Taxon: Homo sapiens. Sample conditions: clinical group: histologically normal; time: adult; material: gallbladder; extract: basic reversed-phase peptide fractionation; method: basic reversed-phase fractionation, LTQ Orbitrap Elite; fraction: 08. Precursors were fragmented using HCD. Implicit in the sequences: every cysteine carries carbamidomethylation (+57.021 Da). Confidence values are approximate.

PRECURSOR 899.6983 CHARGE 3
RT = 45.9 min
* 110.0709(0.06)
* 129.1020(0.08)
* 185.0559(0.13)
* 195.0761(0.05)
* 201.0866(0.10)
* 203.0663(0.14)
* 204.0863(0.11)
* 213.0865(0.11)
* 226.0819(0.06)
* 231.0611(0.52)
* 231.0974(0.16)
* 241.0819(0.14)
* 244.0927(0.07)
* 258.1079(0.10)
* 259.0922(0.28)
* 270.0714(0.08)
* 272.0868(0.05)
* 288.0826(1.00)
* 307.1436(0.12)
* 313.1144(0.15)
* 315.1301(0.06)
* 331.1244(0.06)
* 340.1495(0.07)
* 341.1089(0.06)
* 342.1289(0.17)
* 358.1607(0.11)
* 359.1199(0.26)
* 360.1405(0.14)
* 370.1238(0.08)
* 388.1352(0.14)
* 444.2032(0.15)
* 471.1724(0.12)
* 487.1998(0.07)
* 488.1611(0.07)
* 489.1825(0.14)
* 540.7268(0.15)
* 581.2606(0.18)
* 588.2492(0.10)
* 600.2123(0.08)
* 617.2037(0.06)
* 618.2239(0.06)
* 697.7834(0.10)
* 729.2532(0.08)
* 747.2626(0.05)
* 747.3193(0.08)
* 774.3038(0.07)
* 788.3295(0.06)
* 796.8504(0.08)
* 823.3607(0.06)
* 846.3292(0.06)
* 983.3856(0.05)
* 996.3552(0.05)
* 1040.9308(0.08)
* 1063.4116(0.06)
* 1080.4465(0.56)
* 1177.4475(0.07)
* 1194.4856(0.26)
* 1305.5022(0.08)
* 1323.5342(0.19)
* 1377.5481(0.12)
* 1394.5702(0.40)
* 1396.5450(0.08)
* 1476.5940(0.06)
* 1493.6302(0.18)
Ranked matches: {"DDGAEETEEEVVAENPCQNHHCK": "99%"}
Modified residues: only the fixed ones
Theoretical neutral mass: 2696.0715 Da
Cleavages seen: 16 of 22
From protein: SPARC (SPARC, P09486)
Residues: 56-78
Measured neutral mass: 2696.073 Da
Peak identities: 307.1436 y2 | 444.2032 y3 | 581.2606 y4 | 823.3607 y6 | 983.3856 y7 | 1080.4465 y8 | 540.7268 y8++ | 1194.4856 y9 | 1323.5342 y10 | 1394.5702 y11 | 697.7834 y11++ | 1493.6302 y12 | 747.3193 y12++ | 796.8504 y13++ | 1040.9308 y17++ | 231.0611 b2 | 288.0826 b3 | 359.1199 b4 | 488.1611 b5 | 617.2037 b6 | 129.1020 y1-H2O | 1063.4116 y8-NH3 | 1177.4475 y9-NH3 | 1305.5022 y10-H2O | 1377.5481 y11-NH3 | 1476.5940 y12-NH3 | 270.0714 b3-H2O | 341.1089 b4-H2O | 203.0663 a2 | 331.1244 a4 | 201.0866 internal-AE | 213.0865 internal-ET-H2O | 226.0819 internal-EN-H2O | 231.0974 internal-ET | 241.0819 internal-EE-H2O | 244.0927 internal-EN | 258.1079 internal-GAE | 259.0922 internal-EE | 315.1301 internal-AEN | 340.1495 internal-EEV-H2O | 342.1289 internal-EET-H2O | 358.1607 internal-EEV | 360.1405 internal-EET | 370.1238 internal-EEE-H2O | 388.1352 internal-EEE | 487.1998 internal-EEEV | 489.1825 internal-EETE | 774.3038 internal-PCQNHH | 110.0709 H immonium